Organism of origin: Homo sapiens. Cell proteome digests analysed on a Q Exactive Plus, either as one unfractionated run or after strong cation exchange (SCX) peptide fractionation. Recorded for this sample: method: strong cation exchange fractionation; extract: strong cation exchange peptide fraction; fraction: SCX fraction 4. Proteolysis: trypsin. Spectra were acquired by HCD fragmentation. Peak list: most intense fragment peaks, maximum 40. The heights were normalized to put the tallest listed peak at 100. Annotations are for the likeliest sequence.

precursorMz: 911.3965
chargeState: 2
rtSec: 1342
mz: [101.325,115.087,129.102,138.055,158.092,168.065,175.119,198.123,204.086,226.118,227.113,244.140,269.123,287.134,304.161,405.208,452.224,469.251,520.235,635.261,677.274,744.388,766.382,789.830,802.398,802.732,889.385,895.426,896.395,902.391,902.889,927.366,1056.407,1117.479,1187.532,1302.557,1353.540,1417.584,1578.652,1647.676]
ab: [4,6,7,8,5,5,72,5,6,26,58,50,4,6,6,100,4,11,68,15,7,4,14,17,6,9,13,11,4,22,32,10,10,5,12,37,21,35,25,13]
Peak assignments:
158.092 → y1-NH3
175.119 → y1
198.123 → int. PQ-CO
226.118 → int. PQ
227.113 → b2-NH3
244.140 → b2
287.134 → y2-NH3
304.161 → y2
405.208 → y3
452.224 → b4-NH3
469.251 → b4
520.235 → y4
635.261 → y5
677.274 → y11 2+
766.382 → b7
789.830 → y13 2+
895.426 → b8
902.391 → precursor-H2O 2+
902.889 → precursor-NH3 2+
927.366 → y7
1056.407 → y8
1187.532 → b10
1302.557 → b11
1353.540 → y11
1417.584 → b12
1578.652 → y13
1647.676 → b14
Plausible peptides: {"SRPQPAEEYEDDTER": 0.99}
Molecular formula: C74H112N22O32
Intensity explained: 90%
Protein match: Titin (TTN, Q8WZ42)
Measured neutral mass: 1820.778 Da
Order not fixed by the main ion series: S1-R2, P3-Q4, P5-E7, Y9-E10